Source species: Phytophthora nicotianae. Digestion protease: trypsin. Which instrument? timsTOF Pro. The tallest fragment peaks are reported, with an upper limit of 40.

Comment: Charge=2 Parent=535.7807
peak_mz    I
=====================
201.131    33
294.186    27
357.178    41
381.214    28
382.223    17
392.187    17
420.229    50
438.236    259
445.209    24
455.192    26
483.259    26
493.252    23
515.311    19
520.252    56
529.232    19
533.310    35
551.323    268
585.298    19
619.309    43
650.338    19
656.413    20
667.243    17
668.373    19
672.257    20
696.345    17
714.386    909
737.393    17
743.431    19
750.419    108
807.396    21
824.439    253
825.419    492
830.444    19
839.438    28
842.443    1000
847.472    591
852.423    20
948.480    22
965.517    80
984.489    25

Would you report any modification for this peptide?
Modifications to report: none.

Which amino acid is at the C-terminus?
Lysine (K).

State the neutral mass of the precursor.
1069.547 Da, obtained as 2 × (m/z − 1.00728).

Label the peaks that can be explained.
y2: 294.186
b3: 357.178
y3: 381.214
y4-H2O: 420.229
y4: 438.236
y5-H2O: 533.310
y5: 551.323
y6: 714.386
y7-H2O: 824.439
y7-NH3: 825.419
y7: 842.443

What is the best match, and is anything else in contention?
- DIQYIGSFK, 0.99

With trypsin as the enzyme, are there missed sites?
There are none.

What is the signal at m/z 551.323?
Ion: y5. m/z: 551.323. Corresponds to the last 5 residues (IGSFK), charge 1+.

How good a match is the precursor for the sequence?
The error is +2.3 ppm relative to the theoretical m/z of 535.7795.

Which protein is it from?
Uncharacterized protein (AM587_10004333, A0A0W8CR19), residues 267 to 275 (other genes whose proteins hold it: 2).